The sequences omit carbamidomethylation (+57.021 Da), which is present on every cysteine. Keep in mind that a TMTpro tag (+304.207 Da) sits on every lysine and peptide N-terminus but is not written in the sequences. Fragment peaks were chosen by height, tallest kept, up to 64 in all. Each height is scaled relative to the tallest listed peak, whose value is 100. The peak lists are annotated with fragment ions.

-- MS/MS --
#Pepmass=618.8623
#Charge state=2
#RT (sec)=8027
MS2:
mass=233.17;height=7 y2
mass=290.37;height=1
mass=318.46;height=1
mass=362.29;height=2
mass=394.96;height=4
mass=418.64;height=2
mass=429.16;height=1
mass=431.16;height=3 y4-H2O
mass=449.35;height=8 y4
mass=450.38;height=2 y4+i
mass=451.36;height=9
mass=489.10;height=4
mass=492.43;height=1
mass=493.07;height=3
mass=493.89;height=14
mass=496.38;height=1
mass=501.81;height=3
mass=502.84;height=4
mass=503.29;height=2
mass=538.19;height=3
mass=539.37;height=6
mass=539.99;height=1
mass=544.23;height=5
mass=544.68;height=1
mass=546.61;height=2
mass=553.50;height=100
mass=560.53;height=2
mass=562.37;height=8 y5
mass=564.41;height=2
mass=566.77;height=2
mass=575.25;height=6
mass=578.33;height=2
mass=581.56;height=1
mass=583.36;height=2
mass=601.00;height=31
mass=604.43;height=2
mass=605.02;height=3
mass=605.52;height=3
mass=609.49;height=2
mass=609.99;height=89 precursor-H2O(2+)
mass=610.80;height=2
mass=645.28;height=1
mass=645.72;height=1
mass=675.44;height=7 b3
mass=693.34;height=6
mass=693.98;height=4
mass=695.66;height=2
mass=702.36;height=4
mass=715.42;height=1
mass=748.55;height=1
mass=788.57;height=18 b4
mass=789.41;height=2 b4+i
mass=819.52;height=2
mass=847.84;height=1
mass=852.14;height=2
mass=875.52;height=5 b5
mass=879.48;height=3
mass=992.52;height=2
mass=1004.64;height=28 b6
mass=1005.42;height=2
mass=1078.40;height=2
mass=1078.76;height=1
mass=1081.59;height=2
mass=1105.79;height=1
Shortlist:
1) IAWISETL (prob. 99%)
Modifications: only the fixed ones; Formula: C52[13C]7H94N10[15N]2O16; Monoisotopic mass: 1235.7086 Da; Precursor error: +1.1 ppm; Backbone bonds with an ion: 4 of 7; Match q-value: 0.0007; Taxon: Mus musculus; Peptide ends: one end was not made by the enzyme; Stretches of unproven order: I1-W3, T7-L8

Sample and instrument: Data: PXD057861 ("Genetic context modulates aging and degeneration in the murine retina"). Sample species: Mus musculus. The sample: material: retina; mixed conditions: nine mouse strains at 4, 12 and 18 months, both sexes, plus pooled carrier channel. Digestion was done with trypsin. Spectra were recorded on Orbitrap Eclipse using CID fragmentation. MS2 resolution: low (0.5 m/z tolerance).